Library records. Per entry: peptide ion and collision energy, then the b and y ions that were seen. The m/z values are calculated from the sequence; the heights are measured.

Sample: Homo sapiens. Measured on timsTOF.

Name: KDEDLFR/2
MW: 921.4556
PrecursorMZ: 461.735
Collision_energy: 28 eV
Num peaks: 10
244.129 137 b2+
322.187 158 y2+
373.172 48 b3+
435.271 219 y3+
488.199 70 b4+
550.298 295 y4+
601.283 77 b5+
679.341 332 y5+
748.351 43 b6+
794.368 999 y6+

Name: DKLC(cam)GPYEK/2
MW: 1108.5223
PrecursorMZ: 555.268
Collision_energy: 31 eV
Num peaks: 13
244.129 123 b2+
276.155 137 y2+
357.213 264 b3+
439.219 161 y3+
517.244 268 b4+
536.271 252 y4+
574.265 143 b5+
593.293 804 y5+
671.318 282 b6+
753.324 149 y6+
834.381 107 b7+
866.408 999 y7+
963.424 107 b8+

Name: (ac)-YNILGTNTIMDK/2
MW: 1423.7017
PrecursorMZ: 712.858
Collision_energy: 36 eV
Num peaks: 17
262.140 119 y2+
320.124 487 b2+
393.180 169 y3+
433.208 319 b3+
506.264 50 y4+
546.292 44 b4+
603.314 164 b5+
607.312 121 y5+
704.361 113 b6+
721.355 130 y6+
822.403 127 y7+
879.424 999 y8+
919.452 65 b8+
992.508 354 y9+
1032.536 65 b9+
1105.592 82 y10+
1219.635 87 y11+

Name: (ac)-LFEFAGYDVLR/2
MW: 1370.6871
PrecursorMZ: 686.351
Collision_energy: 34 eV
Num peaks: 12
303.170 390 b2+
387.271 763 y3+
432.213 787 b3+
579.281 465 b4+
650.318 396 b5+
665.362 218 y5+
707.340 316 b6+
722.383 827 y6+
793.420 999 y7+
940.489 551 y8+
1069.531 494 y9+
1216.600 390 y10+

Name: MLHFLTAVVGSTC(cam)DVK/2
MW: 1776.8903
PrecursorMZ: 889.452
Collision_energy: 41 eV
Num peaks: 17
361.208 561 y3+
382.191 901 b3+
521.239 353 y4+
529.259 366 b4+
622.286 529 y5+
642.343 999 b5+
743.391 803 b6+
766.340 438 y7+
814.428 274 b7+
865.408 699 y8+
913.496 438 b8+
964.477 294 y9+
1012.565 229 b9+
1035.514 398 y10+
1136.562 359 y11+
1249.646 274 y12+
1396.714 398 y13+

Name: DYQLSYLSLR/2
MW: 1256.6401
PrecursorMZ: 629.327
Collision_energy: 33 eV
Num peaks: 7
279.098 812 b2+
407.156 486 b3+
488.319 999 y4+
651.382 597 y5+
738.414 805 y6+
851.499 312 y7+
979.557 284 y8+

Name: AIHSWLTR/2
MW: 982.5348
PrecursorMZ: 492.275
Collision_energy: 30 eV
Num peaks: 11
276.167 45 y2+
322.187 201 b3+
389.251 117 y3+
409.219 38 b4+
575.330 189 y4+
595.299 56 b5+
662.362 999 y5+
708.383 23 b6+
799.421 393 y6+
809.430 37 b7+
912.505 19 y7+

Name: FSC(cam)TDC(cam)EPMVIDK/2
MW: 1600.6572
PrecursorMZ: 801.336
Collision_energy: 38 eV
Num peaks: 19
235.108 611 b2+
262.140 742 y2+
375.224 715 y3+
395.138 465 b3+
474.292 638 y4+
496.186 257 b4+
605.333 583 y5+
611.213 624 b5+
702.385 999 y6+
771.244 534 b6+
831.428 326 y7+
900.286 361 b7+
991.459 368 y8+
1106.486 437 y9+
1207.533 479 y10+
1227.448 270 b10+
1340.532 368 b11+
1367.564 270 y11+
1454.596 229 y12+

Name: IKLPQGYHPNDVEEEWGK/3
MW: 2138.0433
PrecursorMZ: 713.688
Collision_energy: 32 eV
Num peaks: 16
242.186 806 b2+
355.270 999 b3+
390.214 593 y3+
519.256 407 y4+
601.770 214 y10++
648.299 372 y5+
681.862 551 b12++
800.466 200 b7+
810.904 241 b14++
844.371 593 y14++
876.410 351 y7+
892.897 861 y15++
937.525 269 b8+
949.439 737 y16++
991.437 517 y8+
1202.532 407 y10+

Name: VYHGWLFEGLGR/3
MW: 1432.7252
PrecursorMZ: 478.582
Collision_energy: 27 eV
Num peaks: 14
232.140 244 y2+
322.153 464 b5++
345.224 191 y3+
400.198 344 b3+
402.246 574 y4+
452.229 117 b7++
457.219 259 b4+
531.289 999 y5+
586.304 312 y10++
643.299 145 b5+
678.357 545 y6+
756.383 567 b6+
903.451 152 b7+
1089.515 149 b9+

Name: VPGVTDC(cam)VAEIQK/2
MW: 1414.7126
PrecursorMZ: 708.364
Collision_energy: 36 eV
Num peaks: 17
254.150 999 b3+
275.171 839 y2+
353.218 789 b4+
388.255 604 y3+
517.298 722 y4+
569.293 714 b6+
588.335 873 y5+
687.404 453 y6+
729.324 487 b7+
847.434 294 y7+
899.429 546 b9+
962.461 411 y8+
1028.472 789 b10+
1063.509 353 y9+
1141.556 529 b11+
1219.599 705 y11+
1316.651 470 y12+